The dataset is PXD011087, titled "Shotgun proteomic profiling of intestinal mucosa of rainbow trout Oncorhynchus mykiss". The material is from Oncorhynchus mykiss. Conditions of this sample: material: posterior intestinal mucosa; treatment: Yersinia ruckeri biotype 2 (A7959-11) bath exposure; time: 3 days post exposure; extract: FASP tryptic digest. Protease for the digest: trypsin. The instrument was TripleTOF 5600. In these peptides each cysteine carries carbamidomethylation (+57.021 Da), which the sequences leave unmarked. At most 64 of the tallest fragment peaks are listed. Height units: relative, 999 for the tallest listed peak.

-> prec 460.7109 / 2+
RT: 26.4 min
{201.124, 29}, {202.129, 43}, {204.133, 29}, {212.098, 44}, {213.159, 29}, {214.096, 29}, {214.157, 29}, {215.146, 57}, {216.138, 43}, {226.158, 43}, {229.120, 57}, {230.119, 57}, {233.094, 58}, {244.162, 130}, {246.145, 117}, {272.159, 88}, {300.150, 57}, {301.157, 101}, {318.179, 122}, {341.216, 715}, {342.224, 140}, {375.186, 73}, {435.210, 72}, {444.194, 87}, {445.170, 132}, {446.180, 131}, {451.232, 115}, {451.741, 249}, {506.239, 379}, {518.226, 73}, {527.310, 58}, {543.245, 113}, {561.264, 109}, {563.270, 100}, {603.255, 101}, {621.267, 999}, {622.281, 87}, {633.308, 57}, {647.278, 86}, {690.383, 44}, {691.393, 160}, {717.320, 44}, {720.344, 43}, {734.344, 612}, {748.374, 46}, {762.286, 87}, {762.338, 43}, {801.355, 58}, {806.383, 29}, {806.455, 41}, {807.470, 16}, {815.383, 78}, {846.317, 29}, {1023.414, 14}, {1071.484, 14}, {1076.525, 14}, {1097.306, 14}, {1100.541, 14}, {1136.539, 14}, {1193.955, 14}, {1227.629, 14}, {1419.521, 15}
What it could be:
1. DALDGMNGK, 0.98
Calculated monoisotopic mass: 919.4069 Da; Matched intensity: 37%; Bonds covered: 5 of 8; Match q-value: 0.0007; Precursor neutral mass: 919.407 Da; Residues whose order the peaks leave open: D1-A2, G5-M6, G8-K9
Peak identities:
mz,ion
204.133,y2
318.179,y3
506.239,y5
621.267,y6
734.344,y7
300.150,b3
603.255,b6
717.320,y7-NH3
272.159,a3